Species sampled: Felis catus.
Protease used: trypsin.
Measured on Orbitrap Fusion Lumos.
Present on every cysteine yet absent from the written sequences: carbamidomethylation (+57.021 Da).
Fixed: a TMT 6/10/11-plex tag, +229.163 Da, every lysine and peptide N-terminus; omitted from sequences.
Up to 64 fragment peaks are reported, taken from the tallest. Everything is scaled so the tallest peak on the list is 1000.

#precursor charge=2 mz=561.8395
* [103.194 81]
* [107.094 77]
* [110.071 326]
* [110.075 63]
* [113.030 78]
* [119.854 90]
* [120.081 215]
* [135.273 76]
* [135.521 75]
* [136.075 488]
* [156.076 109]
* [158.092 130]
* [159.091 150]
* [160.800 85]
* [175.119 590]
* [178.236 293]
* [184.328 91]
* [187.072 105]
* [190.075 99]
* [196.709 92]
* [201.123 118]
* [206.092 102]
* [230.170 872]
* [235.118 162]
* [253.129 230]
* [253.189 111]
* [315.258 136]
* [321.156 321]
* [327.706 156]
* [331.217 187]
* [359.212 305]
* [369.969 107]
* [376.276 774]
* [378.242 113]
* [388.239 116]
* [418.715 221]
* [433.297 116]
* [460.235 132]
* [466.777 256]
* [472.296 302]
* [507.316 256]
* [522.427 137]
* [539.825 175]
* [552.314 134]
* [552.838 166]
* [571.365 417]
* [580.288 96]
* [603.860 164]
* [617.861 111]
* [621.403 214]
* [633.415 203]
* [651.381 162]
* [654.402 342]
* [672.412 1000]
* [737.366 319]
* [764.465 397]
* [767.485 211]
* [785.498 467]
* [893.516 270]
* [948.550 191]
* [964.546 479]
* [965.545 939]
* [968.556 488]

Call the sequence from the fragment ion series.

Precursor m/z = 561.8395, charge = 2+, neutral mass = 1121.664 Da.

y ions: C-terminus first, starting mass water plus a proton (19.018):
y1 175.119: +156.101 = R
y ion 552.314: +377.195 = residues not identified by this step
y ion 651.381: +99.067 = V
y ion 764.465: +113.084 = L/I
The whole peptide (MH+) lies 358.21 above the last y ion, matching E with the terminal +229.16

b series | from N-terminus | start H+ (1.007):
b1 359.212: +358.205 = E with the terminal +229.16
b2 472.296: +113.084 = L/I
b3 571.365: +99.069 = V
b4 672.412: +101.047 = T
b5 785.498: +113.086 = L/I
Gap from the last b ion to MH+ - H2O: 319.16 = a gap that fits R + Y (order open)

The complement of y 175.119 lies 163.06 from b 785.498: Y

Match = ELVTLYR, mass (calc.) = 1121.665 Da. These steps cannot tell L from I.

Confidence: almost certain, 99%
Identified fragments: 136.075 [Y immonium]; 158.092 [y1-NH3]; 175.119 [y1]; 230.170 [cleaved tag]; 321.156 [y2-NH3]; 331.217 [a1]; 359.212 [b1]; 472.296 [b2]; 552.314 [y4]; 552.838 [p-H2O^2+]; 571.365 [b3]; 651.381 [y5]; 654.402 [b4-H2O]; 672.412 [b4]; 764.465 [y6]; 767.485 [b5-H2O]; 785.498 [b5]